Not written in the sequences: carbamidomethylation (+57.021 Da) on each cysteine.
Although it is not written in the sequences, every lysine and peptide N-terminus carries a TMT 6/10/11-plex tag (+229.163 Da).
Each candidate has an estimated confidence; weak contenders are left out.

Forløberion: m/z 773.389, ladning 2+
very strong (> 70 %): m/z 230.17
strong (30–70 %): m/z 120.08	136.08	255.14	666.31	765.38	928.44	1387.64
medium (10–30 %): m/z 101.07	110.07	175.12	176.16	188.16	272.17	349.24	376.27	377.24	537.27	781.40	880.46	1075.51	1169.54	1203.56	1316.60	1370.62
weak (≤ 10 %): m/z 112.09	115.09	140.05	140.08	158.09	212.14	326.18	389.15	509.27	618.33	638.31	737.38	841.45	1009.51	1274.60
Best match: FCEVYFQAPR
Confidence: 0.99
Competing matches: none
Modifications: only the fixed ones
Elemental formula: C69[13C]4H105N16[15N]O18S
Explained intensity: 74%
Cleavages seen: 9 of 9
Organism: Nematostella vectensis
Measured neutral mass: 1544.763 Da
Residues the ladder does not order: none
Annotation:
- y1, 175.12
- y2, 272.17
- y5, 618.33
- y6, 781.40
- y7, 880.46
- y8, 1009.51
- y9, 1169.54
- b1, 377.24
- b2, 537.27
- b3, 666.31
- b4, 765.38
- b5, 928.44
- b6, 1075.51
- b7, 1203.56
- b8, 1274.60
- y1-NH3, 158.09
- y2-NH3, 255.14
- y3-NH3, 326.18
- a1, 349.24
- a2, 509.27
- a3, 638.31
- a4, 737.38
- CEV internal, 389.15
- immonium Q, 101.07
- immonium R-NH3, 112.09
- immonium F, 120.08
- immonium Y, 136.08
- whole tag, 230.17

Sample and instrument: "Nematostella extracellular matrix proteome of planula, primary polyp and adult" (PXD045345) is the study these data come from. Sample organism: Nematostella vectensis. Sample conditions: material: decellularized mesoglea (extracellular matrix). Protease used: trypsin. Instrument for these spectra: Q Exactive.